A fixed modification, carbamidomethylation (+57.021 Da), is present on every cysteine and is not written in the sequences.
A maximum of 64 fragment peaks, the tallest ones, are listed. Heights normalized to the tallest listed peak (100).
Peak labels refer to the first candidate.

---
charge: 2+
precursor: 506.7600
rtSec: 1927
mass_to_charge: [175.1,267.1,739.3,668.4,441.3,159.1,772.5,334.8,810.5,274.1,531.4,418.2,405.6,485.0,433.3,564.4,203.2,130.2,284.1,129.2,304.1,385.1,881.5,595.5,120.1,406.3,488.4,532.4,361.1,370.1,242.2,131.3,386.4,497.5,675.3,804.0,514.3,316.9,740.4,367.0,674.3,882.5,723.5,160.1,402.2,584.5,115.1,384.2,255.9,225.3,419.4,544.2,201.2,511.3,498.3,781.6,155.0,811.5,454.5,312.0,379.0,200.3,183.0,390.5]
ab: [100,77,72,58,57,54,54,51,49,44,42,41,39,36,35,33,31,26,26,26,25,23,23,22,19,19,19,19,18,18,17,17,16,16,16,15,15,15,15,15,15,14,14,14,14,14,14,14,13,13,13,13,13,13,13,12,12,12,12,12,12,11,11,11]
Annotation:
- 159.1: immonium W
- 175.1: y1 or a2
- 203.2: b2
- 274.1: b3
- 334.8: y5²⁺
- 405.6: y7²⁺
- 418.2: y3
- 419.4: y3 13C
- 441.3: y8²⁺
- 514.3: y4-NH3
- 531.4: y4
- 532.4: y4 13C
- 668.4: y5
- 739.3: y6
- 740.4: y6 13C
- 810.5: y7
- 811.5: y7 13C
- 881.5: y8
- 882.5: y8 13C
Interpretation: MAAAHLGWR
How sure: 99%
Elemental formula: C45H69N15O10S
Monoisotopic mass: 1011.5073 Da
Error: -1.8 ppm
Source protein: Shikimate kinase (aroK, A0A2N9ASR7)
Location: 152-160

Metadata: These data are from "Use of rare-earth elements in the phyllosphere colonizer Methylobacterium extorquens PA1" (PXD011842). Derived from Methylorubrum extorquens PA1. Recorded for this sample: strain: PA1; material: bacterial cells. The digest was prepared with trypsin. How were the spectra acquired? On Orbitrap Fusion, using HCD. Fragment masses are of low resolution, good to about 0.5 m/z.